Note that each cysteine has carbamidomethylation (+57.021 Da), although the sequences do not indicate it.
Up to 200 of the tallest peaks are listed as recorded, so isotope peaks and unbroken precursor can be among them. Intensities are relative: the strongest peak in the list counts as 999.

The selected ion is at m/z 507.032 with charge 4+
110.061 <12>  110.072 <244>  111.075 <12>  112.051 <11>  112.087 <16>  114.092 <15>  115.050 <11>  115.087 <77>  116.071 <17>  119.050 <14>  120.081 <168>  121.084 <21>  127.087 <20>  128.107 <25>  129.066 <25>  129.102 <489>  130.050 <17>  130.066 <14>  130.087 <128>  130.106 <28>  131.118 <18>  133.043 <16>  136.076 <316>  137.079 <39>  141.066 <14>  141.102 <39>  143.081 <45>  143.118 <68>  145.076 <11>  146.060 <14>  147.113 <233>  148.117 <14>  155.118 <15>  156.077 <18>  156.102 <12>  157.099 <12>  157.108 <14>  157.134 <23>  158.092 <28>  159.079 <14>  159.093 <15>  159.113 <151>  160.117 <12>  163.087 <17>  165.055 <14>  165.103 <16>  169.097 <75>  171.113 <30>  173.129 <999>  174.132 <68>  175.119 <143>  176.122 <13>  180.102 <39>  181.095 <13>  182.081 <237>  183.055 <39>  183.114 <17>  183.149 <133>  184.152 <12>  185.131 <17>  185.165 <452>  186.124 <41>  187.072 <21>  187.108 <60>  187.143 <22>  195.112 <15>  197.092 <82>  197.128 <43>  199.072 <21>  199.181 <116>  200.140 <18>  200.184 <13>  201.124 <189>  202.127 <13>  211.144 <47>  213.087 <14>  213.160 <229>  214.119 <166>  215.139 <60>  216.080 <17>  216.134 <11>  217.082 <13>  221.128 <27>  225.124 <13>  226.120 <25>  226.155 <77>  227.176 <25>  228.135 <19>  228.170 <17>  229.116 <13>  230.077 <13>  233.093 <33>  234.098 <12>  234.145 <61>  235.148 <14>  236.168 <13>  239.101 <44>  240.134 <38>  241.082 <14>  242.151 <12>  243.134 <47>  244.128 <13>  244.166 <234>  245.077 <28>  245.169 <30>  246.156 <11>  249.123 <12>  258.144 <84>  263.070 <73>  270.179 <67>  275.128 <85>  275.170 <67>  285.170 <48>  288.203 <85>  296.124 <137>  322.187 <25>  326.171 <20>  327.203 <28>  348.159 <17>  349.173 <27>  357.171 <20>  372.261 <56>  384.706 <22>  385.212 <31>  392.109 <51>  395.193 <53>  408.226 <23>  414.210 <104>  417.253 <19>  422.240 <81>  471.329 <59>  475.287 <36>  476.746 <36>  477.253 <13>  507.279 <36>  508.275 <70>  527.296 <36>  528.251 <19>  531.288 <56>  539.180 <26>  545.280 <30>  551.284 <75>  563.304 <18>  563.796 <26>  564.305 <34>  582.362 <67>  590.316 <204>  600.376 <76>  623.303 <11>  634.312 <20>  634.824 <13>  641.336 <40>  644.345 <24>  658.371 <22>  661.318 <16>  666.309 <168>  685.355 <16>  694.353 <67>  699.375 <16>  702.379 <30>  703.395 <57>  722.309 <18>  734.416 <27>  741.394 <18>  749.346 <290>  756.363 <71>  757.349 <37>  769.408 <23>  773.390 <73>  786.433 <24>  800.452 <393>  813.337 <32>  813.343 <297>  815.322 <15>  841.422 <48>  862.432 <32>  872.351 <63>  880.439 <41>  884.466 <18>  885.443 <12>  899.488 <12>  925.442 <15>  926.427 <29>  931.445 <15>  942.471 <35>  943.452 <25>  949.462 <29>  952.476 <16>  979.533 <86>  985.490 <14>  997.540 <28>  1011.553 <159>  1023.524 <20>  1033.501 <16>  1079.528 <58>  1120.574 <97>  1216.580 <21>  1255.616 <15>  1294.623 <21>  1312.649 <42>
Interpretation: RQEINDKLEEGLEVKPK
ID confidence: 90%
Formula: C87H149N25O30
Order not shown by the fragments: R1-Q2, E10-G11
Peak labels: 112.087 [imm. R-NH3], 129.102 [y1-H2O], 130.087 [y1-NH3], 147.113 [y1], 148.117 [y1 isotope], 226.155 [y2-H2O], 236.168 [y4²⁺], 244.166 [y2], 245.169 [y2 isotope], 285.170 [b2], 372.261 [y3], 414.210 [b3], 471.329 [y4], 527.296 [b4], 563.796 [b9²⁺], 582.362 [y5-H2O], 600.376 [y5], 641.336 [b5], 741.394 [y13-NH3²⁺], 756.363 [b6], 884.466 [b7], 979.533 [b8-H2O], 997.540 [b8], 1312.649 [b11]

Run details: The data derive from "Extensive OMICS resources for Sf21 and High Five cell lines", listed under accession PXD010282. Species in the dataset: Spodoptera frugiperda and Trichoplusia ni. Recorded for this sample: strain: Sf21; material: cells; extract: tryptic peptides, high pH reversed-phase prefractionated; method: MaxQuant Andromeda peak list, HCD FTMS. The protease here was trypsin. Processing: isotope clusters collapsed and converted to charge 1; other peaks left as measured.